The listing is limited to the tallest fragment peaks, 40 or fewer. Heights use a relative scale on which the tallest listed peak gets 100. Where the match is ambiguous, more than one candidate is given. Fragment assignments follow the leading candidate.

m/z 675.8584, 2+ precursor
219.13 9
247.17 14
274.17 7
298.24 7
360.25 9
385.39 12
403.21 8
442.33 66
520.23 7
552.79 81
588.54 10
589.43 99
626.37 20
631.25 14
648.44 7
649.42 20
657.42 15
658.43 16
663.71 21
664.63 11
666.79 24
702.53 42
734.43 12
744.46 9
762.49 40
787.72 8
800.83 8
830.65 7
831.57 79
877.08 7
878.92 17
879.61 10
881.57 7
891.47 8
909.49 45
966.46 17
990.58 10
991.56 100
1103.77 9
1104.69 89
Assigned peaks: 219.13 (a2); 247.17 (b2); 298.24 (y2); 360.25 (b3); 385.39 (y3); 442.33 (y4); 520.23 (b4); 552.79 (y9^2); 589.43 (y5); 626.37 (y10^2); 649.42 (b5); 666.79 (p-H2O^2); 702.53 (y6); 744.46 (b6-H2O); 762.49 (b6); 831.57 (y7); 881.57 (a7); 891.47 (b7-H2O); 909.49 (b7); 966.46 (b8); 991.56 (y8); 1104.69 (y9)
Best candidate: VFLC(cam)EIFGSIR(+10)
Match confidence: 0.99
Close rivals: none
Molecular formula: C56[13C]6H97N11[15N]4O16S
Monoisotopic mass: 1349.7041 Da
Mass error: -1.4 ppm
Explained intensity: 80%

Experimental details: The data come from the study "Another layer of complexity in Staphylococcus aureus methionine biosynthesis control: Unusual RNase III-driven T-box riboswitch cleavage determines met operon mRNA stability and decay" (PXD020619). The sample was obtained from Staphylococcus aureus subsp. aureus str. Newman. enzyme=trypsin. Ion dissociation was performed by CID. Fragment masses are of low resolution, good to about 0.5 m/z.